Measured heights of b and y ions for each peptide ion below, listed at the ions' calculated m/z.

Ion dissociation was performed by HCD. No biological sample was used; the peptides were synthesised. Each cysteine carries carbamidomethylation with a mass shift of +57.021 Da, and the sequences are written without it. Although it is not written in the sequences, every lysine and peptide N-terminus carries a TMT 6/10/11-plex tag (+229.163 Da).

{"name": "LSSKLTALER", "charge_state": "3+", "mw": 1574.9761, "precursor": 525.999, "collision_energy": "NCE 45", "productMz": [175.1190,304.1616,343.2543,417.2456,430.2863,437.7917,488.2827,494.3338,517.3184,544.8576,573.8558,580.3762,589.3304,617.3718,636.9182,701.4395,702.4145,1233.7365], "h": [100,6,14,3,7,28,8,17,5,33,3,18,10,9,3,6,11,3], "label": ["y1","y2","b1","y3","b2","b4^2","y4","b5^2","b3","b6^2","y8^2","b7^2","y5","y9^2","b8^2","b9^2","y6","y9"]}

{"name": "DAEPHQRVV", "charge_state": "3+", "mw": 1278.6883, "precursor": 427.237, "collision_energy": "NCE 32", "productMz": [118.0863,319.6903,345.1971,368.2166,373.2558,390.1979,416.2343,468.2565,501.3144,532.2778,545.2769,638.3733,642.3297,735.4260,779.3885], "h": [3,36,18,49,8,5,38,2,56,4,100,35,12,12,2], "label": ["y1","y5^2","b1","y6^2","y3","b5^2","b2","y8^2","y4","b7^2","b3","y5","b4","y6","b5"]}

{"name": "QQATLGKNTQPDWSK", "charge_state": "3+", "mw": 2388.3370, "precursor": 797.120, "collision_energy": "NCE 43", "productMz": [358.2288,376.2757,463.3078,486.2874,557.3245,593.3714,649.3871,650.3929,658.3721,700.9167,764.4140,764.9460,771.4562,828.4777,861.4668,870.9859], "h": [100,55,54,65,42,9,67,31,42,5,9,5,16,15,51,6], "label": ["b1","y1","y2","b2","b3","b7^2","y3","b8^2","b4","b9^2","y4","b10^2","b5","b6","y5","b12^2"]}

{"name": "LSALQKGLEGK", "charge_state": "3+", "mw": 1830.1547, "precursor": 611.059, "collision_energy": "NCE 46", "productMz": [343.2543,376.2757,430.2863,433.2972,501.3234,545.3552,550.3656,562.3398,578.8763,609.3845,614.4075,635.4184,665.9266,675.4238,699.9397,701.4451,728.4504,732.4453,742.4661,744.9611,1089.7032,1099.7240,1217.7618], "h": [69,28,83,81,100,9,15,46,20,9,64,7,9,21,8,4,5,86,51,14,8,2,4], "label": ["b1","y1","b2","y2","b3","y6^2","b6^2","y3","b7^2","y7^2","b4","b8^2","y8^2","y4","b9^2","y9^2","b10^2","y5","b5","y10^2","y6","b6","y7"]}

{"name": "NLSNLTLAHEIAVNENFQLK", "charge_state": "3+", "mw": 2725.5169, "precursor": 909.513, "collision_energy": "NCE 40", "productMz": [344.2131,376.2757,457.2972,489.3598,544.3292,597.3456,617.4184,658.3721,661.8669,718.4089,764.4868,771.4562,872.5039,878.5297,985.5880,1056.6251,1121.6152,1220.6836,1291.7208], "h": [14,100,16,50,16,29,17,48,59,15,16,46,60,12,46,81,13,9,9], "label": ["b1","y1","b2","y2","b3","b9^2","y3","b4","b10^2","b11^2","y4","b5","b6","y5","b7","b8","y7","y8","y9"]}

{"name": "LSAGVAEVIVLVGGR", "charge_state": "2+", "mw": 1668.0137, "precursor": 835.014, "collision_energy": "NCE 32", "productMz": [175.1190,232.1404,289.1619,343.2543,388.2303,430.2863,501.3234,558.3448,600.3828,657.4133,713.4669,728.4504,812.5353,857.4930,941.5778,956.5614,1012.6149,1069.6455,1111.6833,1168.7139,1239.7419,1281.7980,1326.7739,1380.8663,1437.8878], "h": [17,2,19,91,11,39,50,26,13,43,14,19,28,41,18,33,49,27,14,73,34,15,100,9,2], "label": ["y1","y2","y3","b1","y4","b2","b3","b4","y6","b5","y7","b6","y8","b7","y9","b8","y10","b9","y11","b10","y13","b11","y14","b12","b13"]}

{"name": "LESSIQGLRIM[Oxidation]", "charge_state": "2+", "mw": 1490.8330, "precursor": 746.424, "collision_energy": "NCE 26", "productMz": [343.2543,472.2969,607.3588,663.9008,759.4450,887.5035,1020.5507], "h": [50,75,75,100,25,25,25], "label": ["b1","b2","b9^2","b10^2","b5","b6","y9"]}

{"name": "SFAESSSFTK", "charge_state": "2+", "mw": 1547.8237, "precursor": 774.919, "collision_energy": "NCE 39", "productMz": [317.2022,376.2757,464.2707,477.3234,535.3077,624.3918,664.3503,711.4238,751.3824,798.4559,838.4144,885.4879,925.4465,1014.5305,1072.5149,1085.5676,1173.5625,1232.6360], "h": [100,88,82,64,69,36,86,38,41,35,29,62,34,33,23,33,19,18], "label": ["b1","y1","b2","y2","b3","y3","b4","y4","b5","y5","b6","y6","b7","y7","b8","y8","b9","y9"]}

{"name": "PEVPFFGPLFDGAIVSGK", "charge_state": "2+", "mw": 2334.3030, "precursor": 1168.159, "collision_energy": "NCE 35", "productMz": [376.2757,433.2972,456.2656,520.3292,555.3340,619.3976,652.3867,732.4817,799.4551,803.5188,860.5403,890.9954,946.5236,975.5672,1003.5450,1122.6356,1213.6819,1235.7197,1332.7725,1360.7502,1389.7939,1475.7772,1532.7987,1536.8623,1603.8358,1683.9308,1716.9199,1780.9835,1815.9883,1880.0519], "h": [9,15,100,29,85,19,6,11,16,4,43,3,18,11,15,8,4,2,12,2,18,8,1,7,4,3,3,27,2,2], "label": ["y1","y2","b2","y3","b3","y4","b4","y5","b5","y6","y7","y15^2","b6","y8","b7","y9","b9","y10","y11","b10","y12","b11","b12","y13","b13","y14","b14","y15","b15","y16"]}

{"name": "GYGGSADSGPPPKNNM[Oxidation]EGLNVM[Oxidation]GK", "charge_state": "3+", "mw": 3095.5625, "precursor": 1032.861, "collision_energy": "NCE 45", "productMz": [287.1917,376.2757,433.2972,450.2550,507.2765,564.2979,580.3326,651.3300,722.3671,793.4440,815.4355,837.3940,872.4570,924.4260,929.4784,961.5156,981.4475,1078.5002,1175.5530], "h": [50,26,46,33,24,27,2,43,22,4,6,100,7,29,3,2,70,15,3], "label": ["b1","y1","y2","b2","b3","b4","y3","b5","b6","y5","b13^2","b7","b14^2","b8","b15^2","y13^2","b9","b10","b11"]}

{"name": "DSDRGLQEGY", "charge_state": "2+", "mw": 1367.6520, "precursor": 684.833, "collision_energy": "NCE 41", "productMz": [182.0812,239.1026,345.1971,380.6930,432.2292,437.2350,501.2643,547.2561,565.7856,594.2963,703.3572,822.4105,873.4628,937.4374,1024.4694], "h": [58,42,40,8,14,10,38,84,22,14,8,72,14,8,100], "label": ["y1","y2","b1","b5^2","b2","b6^2","b7^2","b3","b8^2","b9^2","b4","y7","b6","y8","y9"]}

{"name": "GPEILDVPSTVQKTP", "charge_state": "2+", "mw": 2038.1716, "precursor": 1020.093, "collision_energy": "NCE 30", "productMz": [287.1917,384.2444,513.2870,574.3762,626.3711,702.4348,739.4551,801.5032,854.4821,902.5508,912.0376,953.5505,962.5614,989.5829,1050.6033,1086.6356,1137.6353,1185.7041,1238.6830,1300.7310,1337.7513,1413.8151,1465.8099,1526.8992], "h": [17,1,31,16,29,16,19,5,100,4,43,65,73,5,2,53,2,27,2,8,4,6,3,2], "label": ["b1","b2","b3","y3","b4","y4","b5","y5","b6","y6","b13^2","b7","b14^2","y7","b8","y8","b9","y9","b10","y10","b11","y11","b12","y12"]}

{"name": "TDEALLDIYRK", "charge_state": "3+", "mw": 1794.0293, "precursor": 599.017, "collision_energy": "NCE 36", "productMz": [331.2179,348.2237,404.7657,446.2448,462.2792,575.2874,610.8818,646.3245,675.4031,759.4086,808.5242,872.4927,987.5196], "h": [1,9,100,6,1,4,2,8,5,9,1,2,25], "label": ["b1","y3^2","y4^2","b2","y5^2","b3","y8^2","b4","y9^2","b5","y4","b6","b7"]}